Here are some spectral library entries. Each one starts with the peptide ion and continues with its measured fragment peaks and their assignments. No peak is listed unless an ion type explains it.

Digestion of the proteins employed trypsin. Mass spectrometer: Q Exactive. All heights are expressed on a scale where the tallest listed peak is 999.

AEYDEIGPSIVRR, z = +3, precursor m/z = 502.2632
```
136.08:999 = imm Y
173.09:843 = a2
175.12:672 = y1
513.81:561 = y9^2
392.74:494 = y7^2
449.28:424 = y8^2
652.85:418 = y11^2
201.09:408 = b2
767.45:388 = y7-NH3
173.13:382 = internal-SI-CO
571.32:349 = y10^2
155.08:332 = internal-GP
279.10:327 = internal-YD
245.08:289 = internal-DE
201.12:246 = internal-SI
408.14:221 = internal-EYD
504.80:173 = y9-H2O^2
217.08:171 = internal-DE-CO
784.48:160 = y7
251.10:155 = internal-YD-CO
183.11:146 = internal-SI-H2O
710.43:145 = y6-NH3
364.23:135 = y6^2
```
Certainty: 99%

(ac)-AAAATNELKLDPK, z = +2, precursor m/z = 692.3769
```
244.17:999 = y2
185.09:669 = b2
256.13:570 = b3
129.10:518 = y1-H2O
147.11:211 = y1
226.15:207 = y2-H2O
327.17:199 = b4
671.30:124 = b7
345.14:102 = internal-TNE
228.13:97 = a3
357.21:86 = internal-KLD
244.09:79 = internal-NE
1140.59:78 = b11
130.09:77 = y1-NH3
470.30:67 = internal-LKLD
428.21:64 = b5
216.10:60 = internal-TN
416.18:57 = internal-ATNE
410.20:53 = b5-H2O
458.22:53 = internal-TNEL
173.09:53 = internal-AT
143.08:47 = internal-AA
1057.59:46 = y9
242.19:45 = internal-LK
157.10:41 = a2
```
Certainty: 99%

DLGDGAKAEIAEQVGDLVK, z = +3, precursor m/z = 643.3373
```
201.12:999 = a2
129.10:315 = y1-H2O
531.31:235 = y5
229.12:203 = b2
630.38:151 = y6
857.40:136 = b9
286.14:134 = b3
147.11:121 = y1
741.41:94 = y7-NH3
246.18:93 = y2
201.09:81 = internal-AE
272.12:79 = internal-VGD
359.27:78 = y3
130.09:75 = y1-NH3
958.52:73 = y9
385.21:71 = internal-AEIA
887.49:67 = y8
383.15:59 = b4-H2O
243.13:54 = internal-EI
758.44:49 = y7
529.22:49 = b6
728.35:47 = b8
173.09:46 = internal-AE-CO
230.08:45 = internal-GDG
200.14:45 = internal-AK
```
Certainty: 99%

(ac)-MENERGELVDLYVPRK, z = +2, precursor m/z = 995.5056
```
775.48:999 = y6
1215.53:974 = b10
383.24:490 = y3-NH3
400.27:376 = y3
129.10:318 = y1-H2O
987.00:287 = prec-NH3^2
136.08:249 = imm Y
1562.75:171 = a13
197.13:167 = internal-VP
244.09:154 = internal-EN
702.29:150 = b5
888.35:146 = b7
1590.75:139 = b13
1288.73:132 = y11
722.92:126 = y12^2
1491.68:124 = b12
986.51:124 = prec-H2O^2
844.47:114 = y14^2
922.46:112 = b15^2
174.06:112 = b1
499.33:111 = y4
890.51:111 = y7
254.16:109 = internal-PR
```
Certainty: 99%

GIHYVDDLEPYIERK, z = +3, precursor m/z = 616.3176
```
805.46:999 = y6
129.10:803 = y1-H2O
308.17:489 = b3
800.36:484 = b7
708.40:479 = y5
545.34:435 = y4
136.08:420 = imm Y
233.13:339 = internal-PY-CO
403.23:280 = y6^2
471.23:254 = b4
201.12:254 = internal-DL-CO
290.16:254 = b3-H2O
215.14:231 = internal-LE-CO
261.12:207 = internal-PY
570.30:188 = b5
243.13:174 = internal-LE
913.45:160 = b8
229.12:160 = internal-DL
432.26:158 = y3
301.13:147 = internal-HY
273.13:116 = internal-HY-CO
358.16:113 = internal-DLE
443.24:111 = a4
```
Certainty: 99%

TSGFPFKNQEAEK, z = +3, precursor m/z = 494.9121
```
129.10:999 = y1-H2O
120.08:713 = imm F
147.11:199 = y1
161.09:183 = a2
130.09:159 = y1-NH3
718.34:122 = y6
846.43:111 = y7
228.10:99 = b3-H2O
189.09:99 = b2
171.08:80 = b2-H2O
545.78:79 = y9^2
993.50:64 = y8
1090.55:62 = y9
347.19:51 = y3
258.15:49 = y2-H2O
```
Certainty: 99%